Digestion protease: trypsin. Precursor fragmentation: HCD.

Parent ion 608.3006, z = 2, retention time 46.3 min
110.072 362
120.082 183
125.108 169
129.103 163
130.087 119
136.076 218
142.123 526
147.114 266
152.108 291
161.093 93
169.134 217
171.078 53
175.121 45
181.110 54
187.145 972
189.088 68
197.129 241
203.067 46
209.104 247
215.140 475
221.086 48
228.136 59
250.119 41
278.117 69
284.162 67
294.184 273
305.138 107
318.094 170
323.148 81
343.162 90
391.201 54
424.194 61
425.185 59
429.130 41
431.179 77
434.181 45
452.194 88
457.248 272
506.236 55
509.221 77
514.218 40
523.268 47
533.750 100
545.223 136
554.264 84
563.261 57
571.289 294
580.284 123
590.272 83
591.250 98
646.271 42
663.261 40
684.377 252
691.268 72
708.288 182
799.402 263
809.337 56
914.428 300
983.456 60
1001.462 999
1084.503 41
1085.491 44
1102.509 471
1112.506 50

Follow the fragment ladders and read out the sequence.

Precursor m/z 608.3006 at 2+ works out to 1214.587 Da neutral mass.

The y ions, taken from the C-terminus, build up from water plus a proton (19.018):
y1 147.114: +128.096 = K
y2 294.184: +147.070 = F
y3 457.248: +163.064 = Y
y4 571.289: +114.041 = N
y5 684.377: +113.088 = L/I
y6 799.402: +115.025 = D
y7 914.428: +115.026 = D
y8 1001.462: +87.034 = S
y9 1102.509: +101.047 = T
From the last y ion to the intact peptide (MH+): 113.08 = L/I

Record: peptide LTSDDLNYFK, matched; mass 1214.582 Da, calculated. Note that the steps do not separate L from I.

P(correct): 99%
Ions assigned:
ion	m/z
y1 +K	147.114
y2 +F	294.184
y3 +Y	457.248
y4 +N	571.289
y5 +L	684.377
y6 +D	799.402
y7 +D	914.428
y8 +S	1001.462
y9 +T	1102.509
b2 +LT	215.140
y1-18	129.103
y1-17	130.087
y4-17	554.264
y6-18^2	391.201
y8-18	983.456
y9-18	1084.503
y9-17	1085.491
b2-18	197.129
b3-18	284.162
b5-18	514.218
a2	187.145
int(TS-28)	161.093
int(TS-18)	171.078
int(TS)	189.088
int(SD)	203.067
int(LN)	228.136
int(NY-28)	250.119
int(NY)	278.117
int(SDD)	318.094
int(DLN)	343.162
int(NYF)	425.185
int(SDDL)	431.179
imm(F)	120.082
imm(Y)	136.076